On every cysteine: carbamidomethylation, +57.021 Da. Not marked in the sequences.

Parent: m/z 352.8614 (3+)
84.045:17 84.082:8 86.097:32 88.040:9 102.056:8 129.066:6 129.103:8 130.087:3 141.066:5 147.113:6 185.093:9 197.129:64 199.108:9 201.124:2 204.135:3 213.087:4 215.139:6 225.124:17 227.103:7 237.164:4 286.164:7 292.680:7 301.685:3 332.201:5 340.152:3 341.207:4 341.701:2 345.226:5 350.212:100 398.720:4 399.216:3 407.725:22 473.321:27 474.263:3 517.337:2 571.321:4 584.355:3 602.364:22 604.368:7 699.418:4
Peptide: ELDPEGLRK [firm]
Molecular formula: C45H77N13O16
Precursor mass error: +1.2 ppm
Share of listed intensity explained: 76%
Backbone bonds with an ion: 5 of 8
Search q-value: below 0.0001
From protein: Protein OS-9 (Os9, Q8K2C7)
Position in protein: 479-487
Protein's organism: Mus musculus
Observed mass: 1055.562 Da
Matched peaks: 350.21 (y6(2+)), 86.10 (immonium L/I), 473.32 (y4), 407.73 (y7(2+)), 602.36 (y5), 84.05 (immonium E-H2O), 225.12 (b2-H2O), 199.11 (PE-CO internal), 185.09 (DP-CO internal), 88.04 (immonium D), 102.06 (a1), 129.10 (y1-H2O), 84.08 (immonium K-NH3), 227.10 (PE internal), 292.68 (y5-H2O(2+)), 215.14 (a2), 147.11 (y1), 213.09 (DP internal), 237.16 (y4(2+)), 699.42 (y6), 341.21 (y6-H2O(2+)), 398.72 (y7-H2O(2+)), 340.15 (b3-H2O), 130.09 (y1-NH3), 399.22 (y7-NH3(2+)), 584.36 (y5-H2O), 301.69 (y5(2+)), 341.70 (y6-NH3(2+))

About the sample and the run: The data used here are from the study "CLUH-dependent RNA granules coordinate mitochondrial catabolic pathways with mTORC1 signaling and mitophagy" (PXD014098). The material is from Mus musculus. Sample details: material: primary hepatocytes; genotype: liver-specific Cluh knockout. Proteolysis: trypsin. The peptide ions were fragmented by HCD; the mass spectrometer was Q Exactive.